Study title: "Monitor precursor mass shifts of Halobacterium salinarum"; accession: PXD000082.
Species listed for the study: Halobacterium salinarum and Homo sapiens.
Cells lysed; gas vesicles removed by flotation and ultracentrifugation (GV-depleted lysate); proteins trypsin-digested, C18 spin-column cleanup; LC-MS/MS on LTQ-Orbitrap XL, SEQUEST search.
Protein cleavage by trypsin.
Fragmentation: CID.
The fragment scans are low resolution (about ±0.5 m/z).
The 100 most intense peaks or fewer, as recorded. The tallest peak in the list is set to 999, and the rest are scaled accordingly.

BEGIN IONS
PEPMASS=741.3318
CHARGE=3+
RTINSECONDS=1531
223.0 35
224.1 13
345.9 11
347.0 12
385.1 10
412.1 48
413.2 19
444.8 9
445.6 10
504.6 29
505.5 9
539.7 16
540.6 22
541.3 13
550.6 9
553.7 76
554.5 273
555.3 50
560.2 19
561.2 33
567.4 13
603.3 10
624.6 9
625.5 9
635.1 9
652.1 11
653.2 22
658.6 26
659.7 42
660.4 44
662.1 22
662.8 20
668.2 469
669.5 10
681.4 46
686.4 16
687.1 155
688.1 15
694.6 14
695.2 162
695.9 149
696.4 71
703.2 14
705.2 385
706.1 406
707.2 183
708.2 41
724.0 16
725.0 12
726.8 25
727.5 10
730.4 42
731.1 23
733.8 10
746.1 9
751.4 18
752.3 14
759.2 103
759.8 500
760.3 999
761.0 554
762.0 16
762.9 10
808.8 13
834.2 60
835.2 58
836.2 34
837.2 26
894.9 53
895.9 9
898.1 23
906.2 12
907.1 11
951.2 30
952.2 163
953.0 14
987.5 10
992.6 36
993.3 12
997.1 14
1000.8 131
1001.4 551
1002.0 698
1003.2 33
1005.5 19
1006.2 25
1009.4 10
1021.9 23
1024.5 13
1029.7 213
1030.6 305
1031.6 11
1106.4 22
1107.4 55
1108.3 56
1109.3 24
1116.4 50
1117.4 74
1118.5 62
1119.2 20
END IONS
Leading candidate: TIEMHHEEVPNAEPGDNVGF (weak, 40%)
Explained peaks: 223.0 = y2; 687.1 = y7-H2O; 688.1 = y7-H2O 13C; 695.2 = b12^2+; 705.2 = y7; 759.8 = b13^2+; 834.2 = y8; 1000.8 = b18^2+; 1106.4 = b9; 1116.4 = y11